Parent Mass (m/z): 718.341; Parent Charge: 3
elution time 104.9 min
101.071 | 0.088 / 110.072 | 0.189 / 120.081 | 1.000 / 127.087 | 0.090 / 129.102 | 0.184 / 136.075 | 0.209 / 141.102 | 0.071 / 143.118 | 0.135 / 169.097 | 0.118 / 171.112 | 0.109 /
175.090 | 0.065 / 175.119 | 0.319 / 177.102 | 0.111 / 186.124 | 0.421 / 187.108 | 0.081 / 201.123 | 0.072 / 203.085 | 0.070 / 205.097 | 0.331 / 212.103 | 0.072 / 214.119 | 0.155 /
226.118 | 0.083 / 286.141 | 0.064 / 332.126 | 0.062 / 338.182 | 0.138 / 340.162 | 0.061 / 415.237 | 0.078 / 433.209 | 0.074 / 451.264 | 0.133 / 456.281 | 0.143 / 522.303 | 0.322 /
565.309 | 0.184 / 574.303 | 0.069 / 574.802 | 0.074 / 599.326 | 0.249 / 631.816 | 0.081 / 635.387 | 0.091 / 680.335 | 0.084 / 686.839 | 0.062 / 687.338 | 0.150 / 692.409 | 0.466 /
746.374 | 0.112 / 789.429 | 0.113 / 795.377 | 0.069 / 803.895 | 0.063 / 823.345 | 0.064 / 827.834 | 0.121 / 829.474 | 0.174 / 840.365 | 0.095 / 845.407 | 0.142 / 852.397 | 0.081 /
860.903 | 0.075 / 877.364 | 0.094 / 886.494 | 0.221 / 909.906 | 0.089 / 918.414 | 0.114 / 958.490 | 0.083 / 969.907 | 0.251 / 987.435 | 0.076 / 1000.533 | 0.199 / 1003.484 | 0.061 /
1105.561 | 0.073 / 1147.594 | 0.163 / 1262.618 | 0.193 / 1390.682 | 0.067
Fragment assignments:
175.119: y1
338.182: y2
451.264: y3
522.303: y4
635.387: y5
692.409: y6
829.474: y7
415.237: y7²⁺
886.494: y8
1000.533: y9
1147.594: y10
574.303: y10²⁺
1262.618: y11
631.816: y11²⁺
1390.682: y12
746.374: y13²⁺
860.903: y15²⁺
918.414: y16²⁺
1003.484: y18²⁺
205.097: b2
433.209: b4
686.839: y12-H2O²⁺
687.338: y12-NH3²⁺
852.397: y15-NH3²⁺
909.906: y16-NH3²⁺
177.102: a2
143.118: internal GL-CO
171.112: internal GL
286.141: internal GLD
101.071: Imm-Q
110.072: Imm-H
120.081: Imm-F
136.075: Imm-Y
574.802: y10²⁺+i
Assignment: FGLDDNTQDFNGHGIALYR
Confidence: 99%
Also possible: -
Modifications: none; Matched intensity: 62%; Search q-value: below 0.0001; Order taken from the database: D5-N6

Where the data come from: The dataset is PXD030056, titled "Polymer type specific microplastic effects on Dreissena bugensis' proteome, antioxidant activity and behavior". The sample was obtained from Dreissena rostriformis bugensis. Sample details: material: digestive gland. Protease used: trypsin. Spectra were acquired on Q Exactive HF-X.